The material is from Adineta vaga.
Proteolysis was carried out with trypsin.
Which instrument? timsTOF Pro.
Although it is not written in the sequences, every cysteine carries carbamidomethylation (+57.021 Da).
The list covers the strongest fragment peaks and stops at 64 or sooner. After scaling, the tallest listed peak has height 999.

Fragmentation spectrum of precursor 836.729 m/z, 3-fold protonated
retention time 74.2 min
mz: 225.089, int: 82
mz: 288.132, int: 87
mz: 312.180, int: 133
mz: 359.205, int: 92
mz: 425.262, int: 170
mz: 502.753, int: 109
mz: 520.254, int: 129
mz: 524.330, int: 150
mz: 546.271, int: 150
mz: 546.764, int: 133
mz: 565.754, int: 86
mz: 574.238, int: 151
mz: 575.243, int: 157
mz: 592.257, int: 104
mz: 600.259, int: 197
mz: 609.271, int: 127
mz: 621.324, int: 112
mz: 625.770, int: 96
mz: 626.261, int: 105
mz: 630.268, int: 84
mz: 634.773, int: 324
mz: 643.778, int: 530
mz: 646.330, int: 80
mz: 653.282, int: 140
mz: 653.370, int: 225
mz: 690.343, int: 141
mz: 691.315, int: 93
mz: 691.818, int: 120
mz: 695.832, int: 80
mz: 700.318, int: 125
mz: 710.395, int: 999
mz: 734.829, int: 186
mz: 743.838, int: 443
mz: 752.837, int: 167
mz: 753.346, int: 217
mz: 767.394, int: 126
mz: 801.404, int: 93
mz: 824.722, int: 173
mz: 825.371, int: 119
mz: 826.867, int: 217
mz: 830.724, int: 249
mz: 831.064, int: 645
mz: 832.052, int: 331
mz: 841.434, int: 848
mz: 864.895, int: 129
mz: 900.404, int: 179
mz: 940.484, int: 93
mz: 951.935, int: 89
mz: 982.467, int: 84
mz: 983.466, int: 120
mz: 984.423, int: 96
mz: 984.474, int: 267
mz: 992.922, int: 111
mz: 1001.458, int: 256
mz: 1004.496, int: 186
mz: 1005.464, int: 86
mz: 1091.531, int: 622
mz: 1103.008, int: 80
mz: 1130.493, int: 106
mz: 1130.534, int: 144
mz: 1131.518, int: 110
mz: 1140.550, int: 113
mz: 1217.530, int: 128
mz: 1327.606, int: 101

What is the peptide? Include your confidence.
QTEEERDIESSLSYMGEVLHR - 0.99

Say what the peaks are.
ion	m/z
y2	312.18
y3	425.26
y8(2+)	502.75
y4	524.33
y9(2+)	546.27
b9(2+)	565.75
b10-18(2+)	600.26
b10(2+)	609.27
b11-18(2+)	643.78
y11(2+)	646.33
y5	653.37
b12-18(2+)	700.32
y6	710.40
b13-18(2+)	743.84
b13(2+)	752.84
b14-18(2+)	825.37
precursor-18(3+)	830.72
precursor-17(3+)	831.06
y7	841.43
b8-17	984.42
b17(2+)	992.92
b8	1001.46
y8	1004.50
y9	1091.53
b9	1130.49
y19-17(2+)	1131.52
b10	1217.53

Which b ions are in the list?
b8, b9, b10, b13 and b17.

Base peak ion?
It is y6 at m/z 710.395: the last 6 residues (GEVLHR), charge 1+.